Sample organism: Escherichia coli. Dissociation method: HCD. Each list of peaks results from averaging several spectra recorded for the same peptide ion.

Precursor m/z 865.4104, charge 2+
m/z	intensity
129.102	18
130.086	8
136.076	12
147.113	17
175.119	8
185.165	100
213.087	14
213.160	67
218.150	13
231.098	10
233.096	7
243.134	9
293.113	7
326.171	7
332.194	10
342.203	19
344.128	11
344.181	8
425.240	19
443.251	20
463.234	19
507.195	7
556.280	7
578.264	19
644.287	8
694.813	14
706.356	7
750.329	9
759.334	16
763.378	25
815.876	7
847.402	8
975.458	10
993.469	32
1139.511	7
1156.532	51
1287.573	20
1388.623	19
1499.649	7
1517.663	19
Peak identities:
129.10,y1-H2O
130.09,y1-NH3
136.08,immonium Y
147.11,y1
185.17,a2
213.09,internal-ET-H2O
213.16,b2
218.15,y2
231.10,internal-ET
233.10,internal-TM
243.13,internal-IE
293.11,internal-YE
326.17,internal-IET-H2O
332.19,y3
342.20,b3
344.18,internal-IET
425.24,b4-H2O
443.25,b4
463.23,y4
556.28,b5-H2O
578.26,y5
644.29,y11(2+)
694.81,y12(2+)
706.36,y6
750.33,y13-H2O(2+)
759.33,y13(2+)
763.38,y7
815.88,y14(2+)
847.40,y8-NH3
975.46,y9-H2O
993.47,y9
1139.51,y10-NH3
1156.53,y10
1287.57,y11
1388.62,y12
1499.65,y13-H2O
1517.66,y13
Interpretation: VIETMYETGKDMNAK
Assignment confidence: high
Other contenders: none in contention
Mods: none | Chemical formula: C73H120N18O26S2 | Calculated monoisotopic mass: 1728.8063 Da | Share of listed intensity explained: 96% | Backbone bonds with an ion: 13 of 14